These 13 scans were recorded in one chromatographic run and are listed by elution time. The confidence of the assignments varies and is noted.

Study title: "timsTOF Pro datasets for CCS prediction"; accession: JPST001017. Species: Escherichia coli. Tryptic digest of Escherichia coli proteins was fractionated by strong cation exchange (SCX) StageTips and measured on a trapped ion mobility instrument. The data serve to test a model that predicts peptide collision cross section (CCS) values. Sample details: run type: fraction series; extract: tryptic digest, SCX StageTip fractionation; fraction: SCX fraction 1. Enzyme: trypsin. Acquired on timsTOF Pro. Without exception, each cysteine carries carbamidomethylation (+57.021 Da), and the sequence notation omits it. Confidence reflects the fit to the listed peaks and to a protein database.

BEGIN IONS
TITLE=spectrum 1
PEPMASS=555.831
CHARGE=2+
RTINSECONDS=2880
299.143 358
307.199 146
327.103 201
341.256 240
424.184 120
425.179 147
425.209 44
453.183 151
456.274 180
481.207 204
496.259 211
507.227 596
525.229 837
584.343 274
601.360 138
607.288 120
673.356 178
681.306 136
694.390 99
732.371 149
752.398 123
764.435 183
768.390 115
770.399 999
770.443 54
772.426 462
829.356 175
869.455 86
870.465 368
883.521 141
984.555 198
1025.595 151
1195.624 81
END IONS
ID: KLVPYYTVK, probability 98%
Molecular formula: C55H87N11O13
Protein match: 6-phosphogluconate dehydrogenase, decarboxylating (gnd, P00350)
Observed mass: 1109.647 Da
Peak assignments: 673.356 y5+; 770.399 y6+ +P; 341.256 b3+ +KLV; 764.435 b6+ +PYY; 752.398 y6-H2O+; 584.343 b5-NH3+; 424.184 int PYY

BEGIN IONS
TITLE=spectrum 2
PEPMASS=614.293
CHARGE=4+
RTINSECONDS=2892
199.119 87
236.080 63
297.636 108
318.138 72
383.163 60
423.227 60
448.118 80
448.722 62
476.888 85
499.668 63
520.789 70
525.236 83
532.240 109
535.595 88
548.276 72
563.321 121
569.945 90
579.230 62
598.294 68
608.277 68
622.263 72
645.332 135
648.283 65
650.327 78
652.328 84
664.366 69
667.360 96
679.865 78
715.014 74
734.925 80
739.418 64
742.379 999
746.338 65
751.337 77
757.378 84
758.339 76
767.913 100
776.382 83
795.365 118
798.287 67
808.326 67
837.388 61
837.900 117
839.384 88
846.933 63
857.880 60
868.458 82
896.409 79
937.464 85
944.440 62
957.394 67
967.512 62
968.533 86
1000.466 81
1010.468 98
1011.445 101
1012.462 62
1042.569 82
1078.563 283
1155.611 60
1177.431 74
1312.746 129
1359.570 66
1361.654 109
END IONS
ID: ALM[+15.9949]VHVGGDNM[+15.9949]SDQPKPLGGGGER, probability 90%
Molecular formula: C100H164N32O36S2
Protein match: Superoxide dismutase [Cu-Zn] (sodC, P0AGD2)
Observed mass: 2453.143 Da
Peak assignments: 532.240 y6+; 645.332 y7+ +L; 742.379 y8+ +P; 837.388 y16++; 1012.462 y20++; 667.360 b6+; 448.722 b9++ +GGD; 1010.468 b10+ +N; 1359.570 b13+ +M[+15.9949]SD; 1078.563 y11-NH3+; 896.409 b17-H2O++; 598.294 prec-CH4SO++++

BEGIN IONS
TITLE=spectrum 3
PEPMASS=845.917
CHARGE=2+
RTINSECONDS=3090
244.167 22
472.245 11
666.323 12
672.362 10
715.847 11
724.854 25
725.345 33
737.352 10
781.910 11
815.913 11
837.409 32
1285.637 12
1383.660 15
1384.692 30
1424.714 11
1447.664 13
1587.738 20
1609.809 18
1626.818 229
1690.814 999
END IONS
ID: EIPM[+15.9949]RPGQLFM[+15.9949]DPK, probability 60%
Observed mass: 1689.819 Da
Peak assignments: 244.167 y2+ +PK; 724.854 y12++; 1447.664 b12+; 715.847 y12-H2O++; 837.409 prec-NH3++

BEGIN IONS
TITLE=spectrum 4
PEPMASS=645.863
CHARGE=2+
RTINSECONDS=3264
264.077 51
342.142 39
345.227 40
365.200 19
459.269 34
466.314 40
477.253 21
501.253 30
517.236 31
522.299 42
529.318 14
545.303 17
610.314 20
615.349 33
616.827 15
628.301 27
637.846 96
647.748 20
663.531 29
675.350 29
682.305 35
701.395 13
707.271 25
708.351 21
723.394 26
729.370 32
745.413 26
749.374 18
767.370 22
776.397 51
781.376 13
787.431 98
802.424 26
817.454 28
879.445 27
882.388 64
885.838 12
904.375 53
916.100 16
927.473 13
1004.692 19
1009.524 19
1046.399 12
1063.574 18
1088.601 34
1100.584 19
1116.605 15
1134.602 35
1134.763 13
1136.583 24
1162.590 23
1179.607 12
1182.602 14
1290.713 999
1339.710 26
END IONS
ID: RAYILEAEGIR, probability 90%
Molecular formula: C57H95N17O17
Protein match: Protein QmcA (qmcA, P0AA55)
Observed mass: 1289.711 Da
Peak assignments: 345.227 y3+ +GIR; 545.303 y5+ +AE; 787.431 y7+ +LE; 1063.574 y9+ +YI; 817.454 b7+; 1116.605 b10+ +EGI; 365.200 b6-NH3++; 1290.713 prec+

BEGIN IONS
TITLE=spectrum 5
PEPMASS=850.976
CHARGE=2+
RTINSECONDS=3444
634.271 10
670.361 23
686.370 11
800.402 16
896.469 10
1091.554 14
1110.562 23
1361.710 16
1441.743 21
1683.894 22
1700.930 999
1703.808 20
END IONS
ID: RQAVTNPQNTLFAIK, probability 60%
Observed mass: 1699.937 Da
Peak assignments: 670.361 b6+; 1110.562 b10+; 1441.743 b13+ +LFA

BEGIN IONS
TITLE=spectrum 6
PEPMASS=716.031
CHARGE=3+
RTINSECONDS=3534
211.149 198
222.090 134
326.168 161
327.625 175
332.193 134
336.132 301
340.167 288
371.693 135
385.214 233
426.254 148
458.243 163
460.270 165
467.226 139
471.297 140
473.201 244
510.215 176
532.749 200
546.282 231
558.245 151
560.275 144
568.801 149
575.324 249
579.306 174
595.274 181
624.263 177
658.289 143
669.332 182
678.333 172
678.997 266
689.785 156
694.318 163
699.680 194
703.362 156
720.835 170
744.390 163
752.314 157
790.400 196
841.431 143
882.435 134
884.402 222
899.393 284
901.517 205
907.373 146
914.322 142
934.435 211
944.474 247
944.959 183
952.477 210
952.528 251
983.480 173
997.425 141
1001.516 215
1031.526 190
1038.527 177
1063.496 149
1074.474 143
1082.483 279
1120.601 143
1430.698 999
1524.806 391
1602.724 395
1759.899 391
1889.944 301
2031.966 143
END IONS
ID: LPNGANYGFPVSTM[+15.9949]HIVANK, probability 60%
Observed mass: 2145.071 Da
Peak assignments: 332.193 y3+ +ANK; 790.400 y14++; 678.333 y19+++; 934.435 b9+; 1602.724 b15+

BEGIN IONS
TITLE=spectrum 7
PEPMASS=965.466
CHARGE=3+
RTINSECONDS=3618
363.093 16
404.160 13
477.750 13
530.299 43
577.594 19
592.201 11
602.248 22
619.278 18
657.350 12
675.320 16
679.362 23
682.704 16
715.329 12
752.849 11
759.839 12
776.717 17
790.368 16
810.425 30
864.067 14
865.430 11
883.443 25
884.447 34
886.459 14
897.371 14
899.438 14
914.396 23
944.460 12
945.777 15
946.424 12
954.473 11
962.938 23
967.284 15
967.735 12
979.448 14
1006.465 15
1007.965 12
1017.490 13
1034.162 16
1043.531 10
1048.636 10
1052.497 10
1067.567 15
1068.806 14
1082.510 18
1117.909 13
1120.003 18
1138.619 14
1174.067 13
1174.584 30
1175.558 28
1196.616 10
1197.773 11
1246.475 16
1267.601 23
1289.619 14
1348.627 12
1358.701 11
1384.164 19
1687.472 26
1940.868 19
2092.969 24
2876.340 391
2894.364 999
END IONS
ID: QAYGQALAM[+15.9949]YHGQTYQIAPEQPLGDK, probability 90%
Molecular formula: C128H192N34O41S
Protein match: Intermembrane phospholipid transport system binding protein MlaC (mlaC, P0ADV7)
Observed mass: 2893.376 Da
Peak assignments: 657.350 y6+; 883.443 y8+ +PE; 954.473 y9+ +A; 477.750 y9++; 1067.567 y10+ +I; 1358.701 y12+ +YQ; 1174.067 y21++; 619.278 b6+; 914.396 b16++; 1940.868 b17+ +I; 1006.465 b18++ +A; 865.430 y8-H2O+; 602.248 b6-NH3+; 715.329 b7-NH3+; 759.839 b14-H2O++; 2894.364 prec+

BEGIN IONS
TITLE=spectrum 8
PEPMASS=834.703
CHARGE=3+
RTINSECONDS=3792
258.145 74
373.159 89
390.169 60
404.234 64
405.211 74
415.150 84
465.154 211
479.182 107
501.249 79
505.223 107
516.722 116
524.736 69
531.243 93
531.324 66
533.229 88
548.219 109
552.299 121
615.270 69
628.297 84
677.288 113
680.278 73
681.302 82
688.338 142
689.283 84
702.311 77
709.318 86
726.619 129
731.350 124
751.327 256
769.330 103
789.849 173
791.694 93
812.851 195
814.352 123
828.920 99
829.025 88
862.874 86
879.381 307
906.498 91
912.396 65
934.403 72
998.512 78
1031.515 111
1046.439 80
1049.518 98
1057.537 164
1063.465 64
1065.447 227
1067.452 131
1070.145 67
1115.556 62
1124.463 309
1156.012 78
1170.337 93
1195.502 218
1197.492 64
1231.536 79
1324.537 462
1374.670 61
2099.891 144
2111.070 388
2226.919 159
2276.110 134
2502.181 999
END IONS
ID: REM[+15.9949]NIADYDAELWQAM[+15.9949]EQEK, probability 90%
Molecular formula: C105H160N28O39S2
Protein match: Serine hydroxymethyltransferase (glyA, Q8XA55)
Observed mass: 2501.087 Da
Peak assignments: 680.278 y5+; 751.327 y6+ +A; 879.381 y7+ +Q; 1065.447 y8+ +W; 533.229 y8++; 731.350 b6+; 505.223 b8++ +DY; 1124.463 b9+ +D; 1195.502 b10+ +A; 1324.537 b11+ +E; 2226.919 b18+; 258.145 y2-H2O+; 681.302 y11-NH3++; 829.025 prec-NH3+++

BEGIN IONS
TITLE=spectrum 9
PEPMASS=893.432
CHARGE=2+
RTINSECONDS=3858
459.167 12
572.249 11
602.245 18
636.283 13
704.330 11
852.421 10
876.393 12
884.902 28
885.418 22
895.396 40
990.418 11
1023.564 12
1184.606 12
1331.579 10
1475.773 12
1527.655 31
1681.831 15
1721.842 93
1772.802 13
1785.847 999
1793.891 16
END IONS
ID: SRQDDAM[+15.9949]VAFQNFIK, probability 60%
Observed mass: 1784.849 Da
Peak assignments: 1184.606 y10+; 602.245 b5+; 990.418 b9+; 1681.831 y14-NH3+; 884.902 prec-NH3++

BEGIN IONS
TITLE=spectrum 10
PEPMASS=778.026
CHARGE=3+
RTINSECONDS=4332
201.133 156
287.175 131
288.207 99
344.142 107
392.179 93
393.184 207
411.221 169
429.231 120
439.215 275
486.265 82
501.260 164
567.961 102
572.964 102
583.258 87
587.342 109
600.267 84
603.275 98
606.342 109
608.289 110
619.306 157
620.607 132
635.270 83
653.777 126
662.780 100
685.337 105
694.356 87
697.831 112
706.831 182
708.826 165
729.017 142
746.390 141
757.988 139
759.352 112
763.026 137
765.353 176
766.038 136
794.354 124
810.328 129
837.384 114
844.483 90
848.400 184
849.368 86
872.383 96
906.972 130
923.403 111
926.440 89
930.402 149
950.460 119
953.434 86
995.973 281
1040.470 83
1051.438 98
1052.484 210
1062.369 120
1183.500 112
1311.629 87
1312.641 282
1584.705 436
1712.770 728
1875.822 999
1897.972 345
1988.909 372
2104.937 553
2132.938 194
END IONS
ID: EVDIYQGDTPFCHFAYIEK, probability 90%
Molecular formula: C107H150N24O33S
Protein match: Probable protein adenylyltransferase Fic (fic, P20605)
Observed mass: 2331.056 Da
Peak assignments: 1311.629 y10+; 706.831 y11++ +T; 1584.705 y13+ +GD; 1712.770 y14+ +Q; 1875.822 y15+ +Y; 1988.909 y16+ +I; 1052.484 y17++ +D; 344.142 b3+ +EVD; 697.831 y11-H2O++; 439.215 b4-H2O+; 392.179 int DIY

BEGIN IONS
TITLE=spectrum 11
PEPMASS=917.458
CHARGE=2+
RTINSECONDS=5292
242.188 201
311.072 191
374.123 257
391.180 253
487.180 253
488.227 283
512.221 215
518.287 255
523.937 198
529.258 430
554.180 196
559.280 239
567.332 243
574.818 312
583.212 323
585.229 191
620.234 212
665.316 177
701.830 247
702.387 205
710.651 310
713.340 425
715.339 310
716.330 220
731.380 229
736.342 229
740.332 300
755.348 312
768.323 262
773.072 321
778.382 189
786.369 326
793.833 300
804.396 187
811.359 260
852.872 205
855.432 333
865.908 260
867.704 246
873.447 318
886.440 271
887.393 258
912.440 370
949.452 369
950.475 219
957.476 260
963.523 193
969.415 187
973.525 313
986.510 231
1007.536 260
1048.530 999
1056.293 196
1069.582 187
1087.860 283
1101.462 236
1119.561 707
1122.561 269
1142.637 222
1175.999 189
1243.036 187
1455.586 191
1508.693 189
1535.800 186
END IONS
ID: DLTQAWAVAM[+15.9949]ALGVEDK, probability 90%
Molecular formula: C80H128N20O27S
Protein match: Thiol:disulfide interchange protein DsbA (dsbA, P0AEG5)
Observed mass: 1832.901 Da
Peak assignments: 391.180 y3+ +EDK; 731.380 y7+; 949.452 y9+ +AM[+15.9949]; 1048.530 y10+ +V; 1119.561 y11+ +A; 529.258 b5+; 715.339 b6+ +W; 786.369 b7+ +A

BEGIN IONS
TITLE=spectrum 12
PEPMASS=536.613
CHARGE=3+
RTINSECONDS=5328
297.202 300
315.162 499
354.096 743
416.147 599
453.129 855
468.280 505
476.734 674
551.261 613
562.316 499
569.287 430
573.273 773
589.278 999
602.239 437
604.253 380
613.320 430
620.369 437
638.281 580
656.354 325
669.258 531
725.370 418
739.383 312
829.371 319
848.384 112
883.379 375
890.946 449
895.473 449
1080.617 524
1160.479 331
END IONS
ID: NDGEILAGIYHHLR, probability 90%
Molecular formula: C71H110N22O21
Protein match: Formate dehydrogenase, nitrate-inducible, major subunit (fdnG, P24183)
Observed mass: 1606.817 Da
Peak assignments: 562.316 y4+; 725.370 y5+ +Y; 895.473 y7+ +GI; 416.147 b4+

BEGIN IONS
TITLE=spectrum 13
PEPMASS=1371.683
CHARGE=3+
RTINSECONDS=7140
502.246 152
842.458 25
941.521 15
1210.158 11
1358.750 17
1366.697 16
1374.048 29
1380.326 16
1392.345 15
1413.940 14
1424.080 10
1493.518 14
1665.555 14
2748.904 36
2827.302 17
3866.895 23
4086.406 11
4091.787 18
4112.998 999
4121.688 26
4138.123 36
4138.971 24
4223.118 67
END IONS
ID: AHWSTVYLDGSLPDSQIYYLVDASYQQAVNLLPEEK, probability 60%
Observed mass: 4112.027 Da
Peak assignments: 502.246 y4+; 842.458 y7+ +NLL; 941.521 y8+ +V; 2827.302 b25-H2O+; 4112.998 prec+